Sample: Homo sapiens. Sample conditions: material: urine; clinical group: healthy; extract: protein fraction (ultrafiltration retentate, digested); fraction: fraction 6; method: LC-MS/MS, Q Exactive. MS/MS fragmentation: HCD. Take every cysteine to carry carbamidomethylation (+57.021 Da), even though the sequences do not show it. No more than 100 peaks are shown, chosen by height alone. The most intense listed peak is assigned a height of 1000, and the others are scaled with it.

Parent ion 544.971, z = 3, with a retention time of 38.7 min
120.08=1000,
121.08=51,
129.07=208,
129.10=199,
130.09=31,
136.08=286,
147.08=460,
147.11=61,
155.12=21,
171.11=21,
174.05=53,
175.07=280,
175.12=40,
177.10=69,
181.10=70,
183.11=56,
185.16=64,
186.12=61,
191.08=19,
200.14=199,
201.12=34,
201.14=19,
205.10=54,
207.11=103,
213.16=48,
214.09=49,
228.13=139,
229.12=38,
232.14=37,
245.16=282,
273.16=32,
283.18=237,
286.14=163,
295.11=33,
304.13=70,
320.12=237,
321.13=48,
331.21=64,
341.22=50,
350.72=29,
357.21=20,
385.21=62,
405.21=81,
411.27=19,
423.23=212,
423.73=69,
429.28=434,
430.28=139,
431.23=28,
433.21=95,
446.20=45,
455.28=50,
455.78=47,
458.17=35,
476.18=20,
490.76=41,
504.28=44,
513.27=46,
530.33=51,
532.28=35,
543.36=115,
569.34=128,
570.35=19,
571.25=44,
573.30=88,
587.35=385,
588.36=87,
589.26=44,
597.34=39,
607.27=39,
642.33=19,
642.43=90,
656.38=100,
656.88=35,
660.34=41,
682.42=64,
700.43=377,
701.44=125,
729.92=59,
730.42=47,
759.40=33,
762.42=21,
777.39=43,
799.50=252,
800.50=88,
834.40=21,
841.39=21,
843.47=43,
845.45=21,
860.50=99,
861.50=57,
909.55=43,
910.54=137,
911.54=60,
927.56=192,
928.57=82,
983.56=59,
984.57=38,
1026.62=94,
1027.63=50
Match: SSFGDLVQVLGTPGKK
Estimated probability: 0.99
Alternatives: -
Mods: none
Theoretical neutral mass: 1631.8883 Da
Explained intensity: 71%
Bond coverage: 10 of 15
Protein's organism: Homo sapiens
Ions assigned: imm. F (120.08), imm. F+i (121.08), y1-H2O (129.10), y1-NH3 (130.09), a2 (147.08), y1 (147.11), internal LG (171.11), b2 (175.07), internal FG-CO (177.10), internal LV-CO (185.16), internal GK (186.12), internal VQ-CO (200.14), internal DL-CO (201.12), internal VQ-CO+i (201.14), internal FG (205.10), internal LV (213.16), internal VQ (228.13), internal DL (229.12), internal PGK (283.18), internal GDL (286.14), b3-H2O (304.13), internal FGD (320.12), internal FGD+i (321.13), internal LVQ (341.22), y7(2+) (350.72), internal GDLV (385.21), y4-H2O (411.27), y4 (429.28), y4+i (430.28), internal FGDL (433.21), y9-H2O(2+) (455.28), y9-H2O(2+)+i (455.78), b5-H2O (476.18), y5 (530.33), y6-H2O (569.34), y6 (587.35), y6+i (588.36), b6-H2O (589.26), b6 (607.27), y13(2+) (656.38), y13(2+)+i (656.88), y7-H2O (682.42), y7 (700.43), y7+i (701.44), y14(2+) (729.92), y14(2+)+i (730.42), y8 (799.50), y8+i (800.50), b8 (834.40), y9-H2O (909.55), y9-NH3 (910.54), y9-NH3+i (911.54), y9 (927.56), y9+i (928.57), y10 (1026.62), y10+i (1027.63)